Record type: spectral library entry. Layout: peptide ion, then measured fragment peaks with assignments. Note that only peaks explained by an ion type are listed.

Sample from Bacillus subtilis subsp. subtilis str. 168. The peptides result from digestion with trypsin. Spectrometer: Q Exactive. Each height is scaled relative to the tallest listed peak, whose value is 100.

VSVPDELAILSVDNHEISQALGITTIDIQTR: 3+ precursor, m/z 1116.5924
- 110.071=7 (imm(H))
- 159.113=10 (a2)
- 169.097=20 (b2-H2O)
- 169.133=6 (VP-CO internal)
- 175.119=19 (y1)
- 187.108=25 (b2)
- 197.128=10 (VP internal)
- 201.123=9 (LS internal)
- 213.087=26 (PD internal)
- 215.139=5 (IT internal)
- 243.134=8 (EL internal)
- 245.076=8 (DE internal)
- 268.167=35 (b3-H2O)
- 276.164=6 (y2)
- 287.137=8 (SQA internal)
- 312.156=5 (VPD internal)
- 342.129=48 (PDE internal)
- 404.228=18 (y3)
- 455.213=38 (PDEL internal)
- 498.255=9 (b5)
- 517.310=45 (y4)
- 526.250=57 (PDELA internal)
- 632.339=29 (y5)
- 639.335=36 (PDELAI internal)
- 745.418=15 (y6)
- 846.469=32 (y7)
- 947.513=100 (y8)
- 1054.518=11 (y19-NH3^2+)
- 1060.594=12 (y9)
- 1230.710=30 (y11)
- 1301.747=17 (y12)
- 1304.695=18 (y24^2+)
- 1516.832=26 (y14)
- 1531.797=6 (y28^2+)
- 1629.901=7 (y15)
- 2311.157=28 (y21)
- 2424.253=41 (y22)
- 3062.552=30 (y28)
Certainty: 99%